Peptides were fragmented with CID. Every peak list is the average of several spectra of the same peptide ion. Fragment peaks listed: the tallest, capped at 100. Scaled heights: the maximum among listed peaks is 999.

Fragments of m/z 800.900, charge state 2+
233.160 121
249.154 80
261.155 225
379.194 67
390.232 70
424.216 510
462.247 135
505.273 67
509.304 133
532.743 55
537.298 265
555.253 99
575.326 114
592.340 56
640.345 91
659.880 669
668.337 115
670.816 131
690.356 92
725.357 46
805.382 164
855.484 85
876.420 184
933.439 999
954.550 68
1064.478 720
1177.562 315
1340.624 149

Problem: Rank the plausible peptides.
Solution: FLYLMGADDISLDK 99%

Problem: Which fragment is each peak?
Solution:
233.160  a(2)
261.155  b(2)
390.232  internal-LYL
424.216  b(3)
462.247  y(4)
509.304  a(4)
532.743  y(10)++
537.298  b(4)
575.326  y(5)
640.345  a(5)
668.337  b(5)
670.816  y(12)++
690.356  y(6)
725.357  b(6)
805.382  y(7)
876.420  y(8)
933.439  y(9)
1064.478  y(10)
1177.562  y(11)
1340.624  y(12)

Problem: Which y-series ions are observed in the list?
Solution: y4, y5, y6, y7, y8, y9, y10, y11 and y12.

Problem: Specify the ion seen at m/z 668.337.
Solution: The signal at m/z 668.337 is annotated b(5): the first 5 residues (FLYLM), charge 1+.